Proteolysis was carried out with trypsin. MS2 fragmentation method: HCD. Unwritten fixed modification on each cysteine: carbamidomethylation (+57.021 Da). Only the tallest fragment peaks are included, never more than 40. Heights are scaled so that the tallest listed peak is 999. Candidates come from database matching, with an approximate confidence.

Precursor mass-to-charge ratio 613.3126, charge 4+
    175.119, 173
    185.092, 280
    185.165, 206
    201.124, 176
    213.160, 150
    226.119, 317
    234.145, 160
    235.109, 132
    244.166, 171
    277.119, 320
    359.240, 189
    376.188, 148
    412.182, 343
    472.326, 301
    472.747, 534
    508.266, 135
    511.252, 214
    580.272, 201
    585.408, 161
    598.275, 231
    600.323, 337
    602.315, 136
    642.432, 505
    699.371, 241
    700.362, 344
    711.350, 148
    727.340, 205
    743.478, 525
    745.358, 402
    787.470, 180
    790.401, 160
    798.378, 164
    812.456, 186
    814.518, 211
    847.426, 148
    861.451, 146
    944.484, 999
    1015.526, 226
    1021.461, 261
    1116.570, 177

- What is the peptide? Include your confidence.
  PQGEVSFFEVLTTAPFSHELSK
Estimated confidence: 99%

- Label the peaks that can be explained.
  internal VL-CO: 185.165
internal LS: 201.124
internal VL: 213.160
b2: 226.119
y2: 234.145
internal SF: 235.109
internal FE: 277.119
internal FEV: 376.188
b4: 412.182
y8 2+: 472.747
y9 2+: 508.266
b5: 511.252
b6-H2O: 580.272
b6: 598.275
y6: 700.362
internal PFSHEL: 711.350
b7-H2O: 727.340
b7: 745.358
y7: 847.426
y8: 944.484
y9: 1015.526
b9: 1021.461
y10: 1116.570
Looks chimeric with: VGLTNYAAAYATGLLLAR, 3+, precursor 613.35. Ions: y1 175.119, y3 359.240, y4 472.326, y5 585.408, y6 642.432, y7 743.478, y8 814.518, b9 861.451